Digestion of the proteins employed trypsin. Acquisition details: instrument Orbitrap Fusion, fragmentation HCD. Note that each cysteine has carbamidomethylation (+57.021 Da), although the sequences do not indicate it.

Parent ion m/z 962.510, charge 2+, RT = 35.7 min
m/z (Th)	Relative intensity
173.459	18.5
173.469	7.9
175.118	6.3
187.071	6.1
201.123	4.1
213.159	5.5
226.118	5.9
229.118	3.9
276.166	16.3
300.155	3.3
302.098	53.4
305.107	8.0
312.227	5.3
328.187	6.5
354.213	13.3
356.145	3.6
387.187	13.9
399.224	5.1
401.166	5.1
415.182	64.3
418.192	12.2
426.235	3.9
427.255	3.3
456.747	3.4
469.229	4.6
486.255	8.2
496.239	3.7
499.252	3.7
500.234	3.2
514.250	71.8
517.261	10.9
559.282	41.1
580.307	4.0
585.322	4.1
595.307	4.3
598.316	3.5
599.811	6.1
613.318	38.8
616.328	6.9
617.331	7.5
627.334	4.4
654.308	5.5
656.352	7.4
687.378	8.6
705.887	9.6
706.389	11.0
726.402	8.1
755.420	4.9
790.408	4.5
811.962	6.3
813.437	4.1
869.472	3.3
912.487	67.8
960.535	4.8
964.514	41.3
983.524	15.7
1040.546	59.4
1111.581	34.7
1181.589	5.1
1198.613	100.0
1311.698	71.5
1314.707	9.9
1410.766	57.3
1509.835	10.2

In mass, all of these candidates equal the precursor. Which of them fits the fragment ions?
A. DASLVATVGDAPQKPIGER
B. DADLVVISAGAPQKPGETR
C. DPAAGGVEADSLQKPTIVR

B, peptide DADLVVISAGAPQKPGETR.

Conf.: high, 99%
Annotated peaks: y1 at 175.118, y2 at 276.166, y5 at 559.282, y6 at 687.378, y8 at 912.487, y9 at 983.524, y10 at 1040.546, y11 at 1111.581, y12 at 1198.613, y12 2+ at 599.811, y13 at 1311.698, y13 2+ at 656.352, y14 at 1410.766, y14 2+ at 705.887, y15 at 1509.835, y15 2+ at 755.420, y16 2+ at 811.962, y17 2+ at 869.472, b2 at 187.071, b3 at 302.098, b4 at 415.182, b5 at 514.250, b6 at 613.318, b7 at 726.402, b8 at 813.437, y12-NH3 at 1181.589, b5-H2O at 496.239, b6-H2O at 595.307, a4 at 387.187, a5 at 486.255, a6 at 585.322, int. IS at 201.123, int. LV at 213.159, int. PQ at 226.118, int. DL at 229.118, int. ADL at 300.155, int. LVV at 312.227, int. DLV at 328.187, int. PQK at 354.213, int. ADLV at 399.224, int. DLVV at 427.255, y14 2+ isotope at 706.389